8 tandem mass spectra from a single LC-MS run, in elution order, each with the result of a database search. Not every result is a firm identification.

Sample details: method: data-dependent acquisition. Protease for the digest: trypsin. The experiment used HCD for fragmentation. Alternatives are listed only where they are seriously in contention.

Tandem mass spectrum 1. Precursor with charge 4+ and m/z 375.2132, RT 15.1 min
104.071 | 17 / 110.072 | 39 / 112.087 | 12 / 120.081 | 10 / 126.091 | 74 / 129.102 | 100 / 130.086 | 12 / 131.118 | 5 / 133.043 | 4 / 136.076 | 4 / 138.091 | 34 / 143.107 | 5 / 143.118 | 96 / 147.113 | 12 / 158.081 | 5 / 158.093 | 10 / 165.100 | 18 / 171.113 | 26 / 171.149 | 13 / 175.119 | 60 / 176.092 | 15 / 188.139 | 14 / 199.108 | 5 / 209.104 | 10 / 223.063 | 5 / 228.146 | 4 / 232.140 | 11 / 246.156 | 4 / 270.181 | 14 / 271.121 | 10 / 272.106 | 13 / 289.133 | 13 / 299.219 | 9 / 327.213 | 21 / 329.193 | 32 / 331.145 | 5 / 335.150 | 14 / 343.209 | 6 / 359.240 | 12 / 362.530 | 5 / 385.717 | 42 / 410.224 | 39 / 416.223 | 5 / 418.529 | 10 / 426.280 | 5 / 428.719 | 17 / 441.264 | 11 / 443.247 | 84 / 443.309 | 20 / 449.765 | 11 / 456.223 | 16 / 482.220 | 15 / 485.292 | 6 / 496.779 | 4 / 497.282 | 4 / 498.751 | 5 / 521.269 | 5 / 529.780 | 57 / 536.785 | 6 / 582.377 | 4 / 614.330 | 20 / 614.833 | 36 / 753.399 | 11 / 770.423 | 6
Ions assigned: 143.118 a2; 443.247 y11 3+; 126.091 immonium K(ac)-NH3; 175.119 y1; 529.780 y9 2+; 385.717 y7 2+; 410.224 y10 3+; 614.833 y10 2+; 171.113 b2; 270.181 b3; 289.133 internal C(+57.02)K; 112.087 immonium R-NH3; 130.086 y3 3+; 753.399 y7-NH3; 449.765 y8 2+; 158.093 y1-NH3; 770.423 y7; 485.292 y4; 521.269 y9-NH3 2+; 199.108 internal PT; 331.145 internal K(+42.01)C(+57.02); 133.043 immonium C(cam)
Sequence: AVVK(+42.01)C(+57.02)KPTSPGRR [90%]
Cleavages seen: 8 of 12; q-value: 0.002

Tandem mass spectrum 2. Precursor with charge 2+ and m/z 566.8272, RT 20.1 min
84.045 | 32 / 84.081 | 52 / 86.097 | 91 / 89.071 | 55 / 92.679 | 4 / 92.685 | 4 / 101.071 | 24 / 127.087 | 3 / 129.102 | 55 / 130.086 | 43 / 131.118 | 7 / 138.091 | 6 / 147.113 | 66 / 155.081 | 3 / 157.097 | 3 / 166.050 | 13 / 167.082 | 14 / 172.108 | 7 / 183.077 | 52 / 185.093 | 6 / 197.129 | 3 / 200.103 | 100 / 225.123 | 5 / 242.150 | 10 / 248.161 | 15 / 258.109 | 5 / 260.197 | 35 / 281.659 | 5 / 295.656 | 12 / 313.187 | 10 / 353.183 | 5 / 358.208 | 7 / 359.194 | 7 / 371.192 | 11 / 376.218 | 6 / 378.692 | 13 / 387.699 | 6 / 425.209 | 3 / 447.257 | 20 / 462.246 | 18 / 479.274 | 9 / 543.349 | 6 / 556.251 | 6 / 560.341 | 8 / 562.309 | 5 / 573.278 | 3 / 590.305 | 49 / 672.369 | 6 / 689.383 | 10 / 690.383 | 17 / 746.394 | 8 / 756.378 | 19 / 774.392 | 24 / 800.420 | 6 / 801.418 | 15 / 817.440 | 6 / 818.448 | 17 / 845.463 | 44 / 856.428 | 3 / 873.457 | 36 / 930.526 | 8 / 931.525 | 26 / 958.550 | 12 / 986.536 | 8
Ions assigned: 86.097 immonium L/I; 147.113 y1; 129.102 y1-H2O; 84.081 immonium K-NH3; 590.305 b4; 845.463 a7; 130.086 y1-NH3; 873.457 b7; 260.197 y2; 84.045 immonium Q-NH3; 774.392 b6; 101.071 immonium Q; 756.378 b6-H2O; 462.246 b3; 378.692 b6-H2O 2+; 295.656 b4 2+; 958.550 a8; 986.536 b8; 746.394 a6; 387.699 b6 2+; 543.349 y5; 562.309 a4; 573.278 b4-NH3; 856.428 b7-NH3
Sequence: (+57.02)-RTFQPSVLK [30%]

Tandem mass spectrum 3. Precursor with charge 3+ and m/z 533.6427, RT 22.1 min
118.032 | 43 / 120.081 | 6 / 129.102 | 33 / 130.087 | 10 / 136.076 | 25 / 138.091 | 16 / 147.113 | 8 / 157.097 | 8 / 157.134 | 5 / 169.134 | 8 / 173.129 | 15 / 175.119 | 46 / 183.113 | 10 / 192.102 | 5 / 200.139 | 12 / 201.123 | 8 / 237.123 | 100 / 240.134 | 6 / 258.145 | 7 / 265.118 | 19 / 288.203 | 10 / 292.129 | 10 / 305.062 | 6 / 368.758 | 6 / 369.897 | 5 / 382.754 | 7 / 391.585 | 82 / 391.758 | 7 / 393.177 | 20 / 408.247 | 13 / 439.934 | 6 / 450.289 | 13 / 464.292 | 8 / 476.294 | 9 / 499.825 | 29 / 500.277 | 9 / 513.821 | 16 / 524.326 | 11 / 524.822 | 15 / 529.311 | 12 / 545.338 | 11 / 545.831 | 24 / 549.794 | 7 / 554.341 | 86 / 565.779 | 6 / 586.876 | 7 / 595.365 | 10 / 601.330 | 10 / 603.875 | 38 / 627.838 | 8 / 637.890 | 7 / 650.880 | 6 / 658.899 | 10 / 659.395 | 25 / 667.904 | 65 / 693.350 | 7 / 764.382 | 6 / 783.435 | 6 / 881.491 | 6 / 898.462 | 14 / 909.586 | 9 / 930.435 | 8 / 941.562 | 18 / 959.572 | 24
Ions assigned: 237.123 a2; 554.341 y9 2+; 667.904 y11 2+; 175.119 y1; 603.875 y10 2+; 136.076 immonium Y; 659.395 y11-NH3 2+; 545.831 y9-NH3 2+; 393.177 b3; 265.118 b2; 898.462 b8-H2O; 545.338 y9-H2O 2+; 595.365 y10-NH3 2+; 292.129 internal YQ; 658.899 y11-H2O 2+; 391.758 y6 2+
Sequence: TYQVPVEVRPVRR [85%]
Cleavages seen: 5 of 12; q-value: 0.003; Specificity: one end was not made by the enzyme

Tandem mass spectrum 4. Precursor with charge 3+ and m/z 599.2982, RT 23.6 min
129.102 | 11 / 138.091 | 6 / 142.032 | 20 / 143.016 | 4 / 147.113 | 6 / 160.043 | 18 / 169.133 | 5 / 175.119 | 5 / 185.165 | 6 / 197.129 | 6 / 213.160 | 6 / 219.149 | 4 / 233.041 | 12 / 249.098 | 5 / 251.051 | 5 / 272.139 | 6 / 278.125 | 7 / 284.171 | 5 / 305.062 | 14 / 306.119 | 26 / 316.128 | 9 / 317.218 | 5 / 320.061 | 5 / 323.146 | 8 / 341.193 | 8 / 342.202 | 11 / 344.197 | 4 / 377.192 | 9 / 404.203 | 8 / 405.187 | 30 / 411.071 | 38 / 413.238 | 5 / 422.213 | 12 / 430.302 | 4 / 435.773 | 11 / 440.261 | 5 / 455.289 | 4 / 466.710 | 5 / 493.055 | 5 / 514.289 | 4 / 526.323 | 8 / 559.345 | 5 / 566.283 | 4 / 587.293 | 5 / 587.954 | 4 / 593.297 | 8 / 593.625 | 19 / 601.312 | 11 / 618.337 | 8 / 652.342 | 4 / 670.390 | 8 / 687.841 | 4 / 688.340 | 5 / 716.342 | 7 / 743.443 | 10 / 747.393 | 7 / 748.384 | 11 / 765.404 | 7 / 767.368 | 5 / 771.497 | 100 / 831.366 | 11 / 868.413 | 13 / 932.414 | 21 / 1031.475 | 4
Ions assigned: 405.187 b3-NH3; 306.119 b2-NH3; 932.414 y8; 593.625 prec-NH3 3+; 868.413 y8-CH4SO; 422.213 b3; 748.384 b6-NH3; 601.312 b5-NH3; 129.102 y1-H2O; 831.366 y7; 404.203 b3-H2O; 618.337 b5; 323.146 b2; 593.297 prec-H2O 3+; 341.193 y3; 765.404 b6; 747.393 b6-H2O; 716.342 y6; 147.113 y1; 466.710 y8 2+; 688.340 y12 2+ iso1; 440.261 y4; 284.171 y2; 767.368 y7-CH4SO; 587.293 y5; 687.841 y12 2+; 1031.475 y9; 344.197 internal PVF; 652.342 y6-CH4SO
Sequence: QH(+57.02)VPVFVTDEM(+15.99)VGHK [60%]; (+57.02)-QHVPVFVTDEM(+15.99)VGHK [15%]
Too few site-determining ions to place the modification firmly.

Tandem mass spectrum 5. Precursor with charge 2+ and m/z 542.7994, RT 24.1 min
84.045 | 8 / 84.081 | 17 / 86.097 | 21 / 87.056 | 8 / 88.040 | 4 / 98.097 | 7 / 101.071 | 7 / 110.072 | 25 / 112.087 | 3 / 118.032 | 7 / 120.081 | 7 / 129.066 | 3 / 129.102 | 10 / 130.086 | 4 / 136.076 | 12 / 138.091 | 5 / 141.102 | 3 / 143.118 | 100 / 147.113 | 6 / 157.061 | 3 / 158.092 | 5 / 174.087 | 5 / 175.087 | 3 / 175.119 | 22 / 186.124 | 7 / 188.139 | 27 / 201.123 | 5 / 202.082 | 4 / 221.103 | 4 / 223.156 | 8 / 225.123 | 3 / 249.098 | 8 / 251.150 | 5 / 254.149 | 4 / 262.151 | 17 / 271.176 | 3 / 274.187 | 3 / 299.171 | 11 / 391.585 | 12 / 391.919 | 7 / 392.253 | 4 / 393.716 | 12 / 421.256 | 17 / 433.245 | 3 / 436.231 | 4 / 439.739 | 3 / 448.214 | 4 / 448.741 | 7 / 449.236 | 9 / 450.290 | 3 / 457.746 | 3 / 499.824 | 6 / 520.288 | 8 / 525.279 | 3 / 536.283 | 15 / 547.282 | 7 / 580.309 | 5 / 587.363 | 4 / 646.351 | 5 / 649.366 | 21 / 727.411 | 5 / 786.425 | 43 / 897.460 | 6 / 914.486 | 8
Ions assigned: 143.118 a1; 786.425 y6; 110.072 immonium H; 175.119 y1; 86.097 immonium L/I; 649.366 y5; 421.256 y3; 536.283 y4; 393.716 y6 2+; 299.171 b2; 449.236 y7-NH3 2+; 914.486 y7; 223.156 internal HI-CO; 84.045 immonium Q-NH3; 101.071 immonium Q; 448.741 y7-H2O 2+; 120.081 immonium F; 897.460 y7-NH3; 251.150 internal HI; 158.092 y1-NH3; 88.040 immonium D; 436.231 b3; 271.176 a2; 274.187 y2; 112.087 immonium R-NH3; 457.746 y7 2+
Sequence: (+57.02)-LQHIDFVR [90%]
Cleavages seen: 7 of 7; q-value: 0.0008

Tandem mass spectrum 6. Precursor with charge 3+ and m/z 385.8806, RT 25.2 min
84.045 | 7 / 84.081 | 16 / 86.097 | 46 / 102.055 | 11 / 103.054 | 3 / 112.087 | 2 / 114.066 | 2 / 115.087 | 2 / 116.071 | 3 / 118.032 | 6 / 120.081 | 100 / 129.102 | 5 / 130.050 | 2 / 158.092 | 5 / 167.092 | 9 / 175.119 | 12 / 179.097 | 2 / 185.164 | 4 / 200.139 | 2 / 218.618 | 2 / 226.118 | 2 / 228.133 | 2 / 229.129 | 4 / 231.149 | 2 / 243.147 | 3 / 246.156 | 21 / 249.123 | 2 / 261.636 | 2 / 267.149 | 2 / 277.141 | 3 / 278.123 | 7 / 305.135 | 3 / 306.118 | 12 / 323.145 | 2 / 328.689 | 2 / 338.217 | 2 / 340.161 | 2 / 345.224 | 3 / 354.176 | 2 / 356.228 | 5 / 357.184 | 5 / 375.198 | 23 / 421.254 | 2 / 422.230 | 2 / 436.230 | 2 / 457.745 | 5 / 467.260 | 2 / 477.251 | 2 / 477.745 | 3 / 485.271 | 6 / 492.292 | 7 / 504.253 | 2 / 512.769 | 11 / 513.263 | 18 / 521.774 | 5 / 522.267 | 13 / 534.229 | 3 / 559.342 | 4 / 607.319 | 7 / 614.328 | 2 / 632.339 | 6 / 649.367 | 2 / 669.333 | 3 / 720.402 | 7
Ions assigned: 120.081 immonium F; 86.097 immonium L/I; 246.156 y2; 513.263 y8-NH3 2+; 512.769 y8-H2O 2+; 492.292 y4; 607.319 y5; 84.045 immonium Q-NH3; 720.402 y6; 457.745 y7 2+; 521.774 y8 2+; 229.129 y2-NH3; 345.224 y3; 323.145 internal QH(+57.02); 112.087 immonium R-NH3; 218.618 b3 2+; 436.230 b3
Sequence: LQH(+57.02)IDFVRA [75%]

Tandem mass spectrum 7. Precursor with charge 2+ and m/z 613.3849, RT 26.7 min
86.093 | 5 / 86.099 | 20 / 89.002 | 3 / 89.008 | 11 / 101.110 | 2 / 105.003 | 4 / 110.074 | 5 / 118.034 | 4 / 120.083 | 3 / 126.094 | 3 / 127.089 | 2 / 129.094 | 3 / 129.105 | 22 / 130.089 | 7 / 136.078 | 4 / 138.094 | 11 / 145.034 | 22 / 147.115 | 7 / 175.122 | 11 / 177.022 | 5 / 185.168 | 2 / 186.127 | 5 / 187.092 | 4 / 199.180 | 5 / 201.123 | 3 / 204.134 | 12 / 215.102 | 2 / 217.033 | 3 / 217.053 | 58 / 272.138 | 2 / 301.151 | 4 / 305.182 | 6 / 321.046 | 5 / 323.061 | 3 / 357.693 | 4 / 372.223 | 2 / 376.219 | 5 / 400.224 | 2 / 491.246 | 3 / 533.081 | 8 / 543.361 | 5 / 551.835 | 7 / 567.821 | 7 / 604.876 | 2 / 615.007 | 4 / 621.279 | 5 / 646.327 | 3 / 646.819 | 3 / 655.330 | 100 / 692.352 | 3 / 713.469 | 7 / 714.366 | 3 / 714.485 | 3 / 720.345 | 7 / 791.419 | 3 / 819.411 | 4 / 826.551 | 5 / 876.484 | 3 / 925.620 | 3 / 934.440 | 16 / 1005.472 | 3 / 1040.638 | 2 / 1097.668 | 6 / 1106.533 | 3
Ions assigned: 86.099 immonium L/I; 175.122 y1; 713.469 y6; 1097.668 y10; 826.551 y7; 543.361 y5; 186.127 b2; 301.151 b3; 925.620 y8; 372.223 a4; 604.876 prec-NH3 2+; 400.224 b4; 1040.638 y9
Sequence: KGDVLK(+42.01)AVVVR [40%]

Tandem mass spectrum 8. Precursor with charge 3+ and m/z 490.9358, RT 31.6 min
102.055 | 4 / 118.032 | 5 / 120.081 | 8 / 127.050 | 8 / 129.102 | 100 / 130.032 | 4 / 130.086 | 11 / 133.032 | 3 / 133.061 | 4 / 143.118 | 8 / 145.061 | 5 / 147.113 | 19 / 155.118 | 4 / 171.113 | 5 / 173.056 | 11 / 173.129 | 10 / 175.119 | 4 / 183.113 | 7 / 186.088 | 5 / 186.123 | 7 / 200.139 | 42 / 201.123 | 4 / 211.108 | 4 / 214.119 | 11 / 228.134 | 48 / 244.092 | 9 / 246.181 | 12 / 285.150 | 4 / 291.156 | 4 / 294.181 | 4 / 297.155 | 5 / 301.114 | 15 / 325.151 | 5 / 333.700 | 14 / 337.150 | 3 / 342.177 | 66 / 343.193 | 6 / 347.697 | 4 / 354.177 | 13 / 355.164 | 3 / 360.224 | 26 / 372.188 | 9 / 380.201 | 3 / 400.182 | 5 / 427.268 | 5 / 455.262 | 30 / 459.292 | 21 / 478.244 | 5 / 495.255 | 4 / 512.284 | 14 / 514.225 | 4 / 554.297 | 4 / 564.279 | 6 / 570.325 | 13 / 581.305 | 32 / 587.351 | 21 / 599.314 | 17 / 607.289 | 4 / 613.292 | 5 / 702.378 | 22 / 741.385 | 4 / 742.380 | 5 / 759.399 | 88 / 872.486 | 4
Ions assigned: 129.102 a1; 759.399 y7; 342.177 b3; 228.134 b2; 200.139 a2; 581.305 b6-H2O; 455.262 b4; 360.224 y3; 702.378 y6; 459.292 y4; 587.351 y5; 147.113 y1; 599.314 b6; 301.114 internal GDQ; 512.284 b5; 570.325 y5-NH3; 246.181 y2; 173.056 internal GD; 130.086 y1-NH3; 214.119 internal VN; 173.129 internal SL-CO; 244.092 internal DQ; 372.188 internal NLGS; 143.118 internal LG-CO; 127.050 internal GS-H2O; 186.123 internal VN-CO; 183.113 internal SL-H2O; 400.182 internal GDQV; 742.380 y7-NH3; 186.088 internal AN; 171.113 internal LG; 427.268 a4; 325.151 b3-NH3; 145.061 internal GS; 201.123 internal SL; 872.486 y8; 495.255 b5-NH3; 294.181 y5 2+; 741.385 y7-H2O; 380.201 y7 2+
Sequence: (+57.02)-VANLGSLGDQVNVK [75%]